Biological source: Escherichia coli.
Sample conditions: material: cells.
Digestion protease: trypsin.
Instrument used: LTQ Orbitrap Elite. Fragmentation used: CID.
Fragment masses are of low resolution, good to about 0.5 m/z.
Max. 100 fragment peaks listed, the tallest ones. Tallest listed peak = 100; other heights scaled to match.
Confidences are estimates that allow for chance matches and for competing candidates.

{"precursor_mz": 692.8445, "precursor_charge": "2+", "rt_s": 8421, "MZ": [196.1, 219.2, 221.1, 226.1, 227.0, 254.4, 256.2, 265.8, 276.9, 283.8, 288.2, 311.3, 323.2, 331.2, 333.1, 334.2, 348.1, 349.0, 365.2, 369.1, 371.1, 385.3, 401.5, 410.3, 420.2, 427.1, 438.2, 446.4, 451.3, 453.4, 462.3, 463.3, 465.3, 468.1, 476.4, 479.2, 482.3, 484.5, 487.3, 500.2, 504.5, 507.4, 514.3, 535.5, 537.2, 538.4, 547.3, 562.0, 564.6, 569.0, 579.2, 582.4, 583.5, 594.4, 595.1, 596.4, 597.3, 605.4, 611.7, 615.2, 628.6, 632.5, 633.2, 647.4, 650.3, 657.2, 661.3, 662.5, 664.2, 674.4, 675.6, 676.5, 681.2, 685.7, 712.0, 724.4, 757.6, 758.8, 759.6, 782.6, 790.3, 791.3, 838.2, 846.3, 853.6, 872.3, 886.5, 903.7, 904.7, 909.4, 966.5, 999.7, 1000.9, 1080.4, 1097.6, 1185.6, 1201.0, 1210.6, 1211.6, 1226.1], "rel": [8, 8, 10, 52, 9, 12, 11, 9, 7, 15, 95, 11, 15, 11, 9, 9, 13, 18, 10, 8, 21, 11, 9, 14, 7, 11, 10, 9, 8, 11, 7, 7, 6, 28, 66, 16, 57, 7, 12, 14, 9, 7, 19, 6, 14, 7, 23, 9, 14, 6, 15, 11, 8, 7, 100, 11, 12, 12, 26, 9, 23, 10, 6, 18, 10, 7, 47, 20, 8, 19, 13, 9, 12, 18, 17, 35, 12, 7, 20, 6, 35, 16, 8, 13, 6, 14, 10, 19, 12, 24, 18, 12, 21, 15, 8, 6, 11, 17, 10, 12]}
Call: C(cam)LPQ(-nh3)LENAGMLR (more likely than not)
Precursor neutral mass: 1383.674 Da
Fragment matches: 595.1 [b5], 288.2 [y2], 476.4 [y4], 482.3 [b4], 661.3 [y6], 724.4 [b6], 790.3 [y7], 909.4 [b8], 547.3 [y5], 371.1 [b3], 662.5 [y6 M+1], 903.7 [y8], 966.5 [b9], 1210.6 [b11], 791.3 [y7 M+1], 904.7 [y8 M+1], 256.2 [b2-H2O], 1211.6 [b11 M+1], 838.2 [b7], 1097.6 [b10], 465.3 [b4-NH3]